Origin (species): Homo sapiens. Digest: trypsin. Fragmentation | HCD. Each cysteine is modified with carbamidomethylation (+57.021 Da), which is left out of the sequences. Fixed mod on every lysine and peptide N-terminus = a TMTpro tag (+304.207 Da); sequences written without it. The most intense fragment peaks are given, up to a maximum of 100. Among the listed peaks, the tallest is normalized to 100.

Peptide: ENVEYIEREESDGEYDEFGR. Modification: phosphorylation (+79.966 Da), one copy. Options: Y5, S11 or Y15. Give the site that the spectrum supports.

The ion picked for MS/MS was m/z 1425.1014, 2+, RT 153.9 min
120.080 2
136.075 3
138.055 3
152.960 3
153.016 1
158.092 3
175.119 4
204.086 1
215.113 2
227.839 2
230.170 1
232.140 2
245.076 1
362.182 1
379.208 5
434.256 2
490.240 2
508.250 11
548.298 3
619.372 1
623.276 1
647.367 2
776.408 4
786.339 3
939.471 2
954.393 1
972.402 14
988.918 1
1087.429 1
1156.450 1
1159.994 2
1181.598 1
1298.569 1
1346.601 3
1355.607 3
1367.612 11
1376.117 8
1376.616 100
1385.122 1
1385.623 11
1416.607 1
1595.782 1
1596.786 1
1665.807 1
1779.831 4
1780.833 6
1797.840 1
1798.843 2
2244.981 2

The modification lies on S11, hence ENVEYIEREES(ph)DGEYDEFGR. Judged by y6 at 786.339, y8 at 972.402 and y9 at 1087.429, the fit is to S11 and not to Y15. Agreement with b5 at 939.471, b7 at 1181.598 and b10 at 1595.782 is found for S11 but not for Y5.

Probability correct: 90%
Peak assignments: 972.402: y8, 508.250: y4, 1376.117: parent-H3PO4²⁺, 1780.833: b12-H3PO4 13C, 379.208: y3, 1779.831: b12-H3PO4, 175.119: y1, 776.408: b4, 136.075: immonium Y, 548.298: b2, 786.339: y6, 158.092: y1-NH3, 490.240: y4-H2O, 434.256: b1, 120.080: immonium F, 232.140: y2, 939.471: b5, 215.113: y2-NH3, 647.367: b3, 1087.429: y9, 1156.450: y10-H3PO4, 954.393: y8-H2O, 1596.786: b10 13C, 623.276: y5, 1181.598: b7, 1595.782: b10, 619.372: a3, 362.182: y3-NH3